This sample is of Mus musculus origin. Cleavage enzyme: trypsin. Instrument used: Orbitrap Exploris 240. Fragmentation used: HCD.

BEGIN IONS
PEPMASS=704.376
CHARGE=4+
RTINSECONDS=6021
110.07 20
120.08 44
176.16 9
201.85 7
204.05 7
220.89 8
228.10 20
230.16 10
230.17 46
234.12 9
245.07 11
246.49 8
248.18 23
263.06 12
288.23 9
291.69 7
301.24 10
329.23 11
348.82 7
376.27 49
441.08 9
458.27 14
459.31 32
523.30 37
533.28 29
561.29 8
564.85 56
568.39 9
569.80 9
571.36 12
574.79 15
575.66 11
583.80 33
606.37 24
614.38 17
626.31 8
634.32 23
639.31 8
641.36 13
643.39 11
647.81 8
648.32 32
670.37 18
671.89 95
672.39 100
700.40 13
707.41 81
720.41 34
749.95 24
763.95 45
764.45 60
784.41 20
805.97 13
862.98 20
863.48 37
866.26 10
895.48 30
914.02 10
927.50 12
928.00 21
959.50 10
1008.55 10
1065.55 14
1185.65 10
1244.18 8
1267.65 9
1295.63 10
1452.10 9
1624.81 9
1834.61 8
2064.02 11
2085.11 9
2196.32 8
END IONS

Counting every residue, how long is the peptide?
18 residues.

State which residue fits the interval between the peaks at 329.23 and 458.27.
The separation is 129.04, consistent with glutamate (E) at residue mass 129.04.

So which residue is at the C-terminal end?
K = lysine.

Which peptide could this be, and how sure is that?
[TMT6plex]-VELEAK[TMT6plex]VDALM[Oxidation]DEINFM[Oxidation]K[TMT6plex]
P(correct): 99%

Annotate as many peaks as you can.
imm F = 120.08; whole tag = 230.17; a1 = 301.24; b1 = 329.23; y1 = 376.27; b2 = 458.27; y2-CH4SO = 459.31; y2 = 523.30; b6(2+) = 564.85; b3 = 571.36; y3-CH4SO = 606.37; b7(2+) = 614.38; int AK[TMT6plex]VD = 643.39; y3 = 670.37; b8(2+) = 671.89; b8(2+) iso1 = 672.39; b4 = 700.40; b9(2+) = 707.41; y4-CH4SO = 720.41; b10(2+) = 763.95; b10(2+) iso1 = 764.45; y4 = 784.41; b13(2+) = 959.50

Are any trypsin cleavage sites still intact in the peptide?
The enzyme failed to cut after K6, giving a count of 1.

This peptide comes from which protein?
Keratin, type II cytoskeletal 5 (KRT5, P13647, Homo sapiens), residues 287 to 304.